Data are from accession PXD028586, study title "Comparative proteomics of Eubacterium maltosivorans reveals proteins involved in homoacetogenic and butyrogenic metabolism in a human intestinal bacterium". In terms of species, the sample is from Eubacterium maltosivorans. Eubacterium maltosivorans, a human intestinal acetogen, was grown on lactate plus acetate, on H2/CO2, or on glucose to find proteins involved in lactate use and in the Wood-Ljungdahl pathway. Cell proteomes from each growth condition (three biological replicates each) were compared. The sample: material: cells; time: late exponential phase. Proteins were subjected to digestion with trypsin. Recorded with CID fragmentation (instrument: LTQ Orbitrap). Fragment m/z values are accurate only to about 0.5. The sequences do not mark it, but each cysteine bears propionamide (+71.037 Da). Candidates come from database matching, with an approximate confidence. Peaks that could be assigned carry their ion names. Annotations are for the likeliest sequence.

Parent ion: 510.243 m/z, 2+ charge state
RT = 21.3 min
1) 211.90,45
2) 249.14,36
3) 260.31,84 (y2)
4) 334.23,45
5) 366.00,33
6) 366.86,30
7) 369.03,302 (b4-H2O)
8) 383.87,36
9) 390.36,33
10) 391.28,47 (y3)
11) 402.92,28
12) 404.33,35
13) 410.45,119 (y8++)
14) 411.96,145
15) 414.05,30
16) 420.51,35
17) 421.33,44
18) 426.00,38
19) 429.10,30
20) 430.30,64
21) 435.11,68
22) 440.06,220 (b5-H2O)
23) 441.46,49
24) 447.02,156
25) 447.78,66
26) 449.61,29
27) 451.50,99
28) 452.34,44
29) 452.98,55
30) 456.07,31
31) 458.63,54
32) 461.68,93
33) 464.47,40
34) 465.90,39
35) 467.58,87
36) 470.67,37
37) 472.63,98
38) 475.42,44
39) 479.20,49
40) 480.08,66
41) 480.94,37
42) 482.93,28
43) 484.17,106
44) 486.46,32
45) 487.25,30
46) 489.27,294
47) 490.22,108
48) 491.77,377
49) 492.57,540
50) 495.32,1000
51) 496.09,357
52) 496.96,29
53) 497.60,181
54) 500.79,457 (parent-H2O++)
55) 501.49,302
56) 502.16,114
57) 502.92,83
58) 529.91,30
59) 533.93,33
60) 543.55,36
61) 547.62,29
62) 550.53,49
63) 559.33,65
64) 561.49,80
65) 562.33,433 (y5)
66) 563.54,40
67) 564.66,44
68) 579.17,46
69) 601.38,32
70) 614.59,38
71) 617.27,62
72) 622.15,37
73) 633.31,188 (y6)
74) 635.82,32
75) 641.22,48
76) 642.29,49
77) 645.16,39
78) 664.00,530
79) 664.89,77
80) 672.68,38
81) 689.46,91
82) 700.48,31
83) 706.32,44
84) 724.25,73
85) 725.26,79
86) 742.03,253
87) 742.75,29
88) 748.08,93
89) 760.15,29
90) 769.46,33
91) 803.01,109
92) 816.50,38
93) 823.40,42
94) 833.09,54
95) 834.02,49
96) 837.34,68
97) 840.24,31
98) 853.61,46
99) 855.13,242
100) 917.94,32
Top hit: EAADAGNMLK
Est. probability: 95%
Mods: none
Elemental formula: C41H70N12O16S
Matched intensity: 18%
Backbone bonds with an ion: 5 of 9
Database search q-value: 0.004
Protein match: 2,3-bisphosphoglycerate-dependent phosphoglycerate mutase (gpmA, A0A4P9CF67)
Residues: 34-43
Observed mass: 1018.471 Da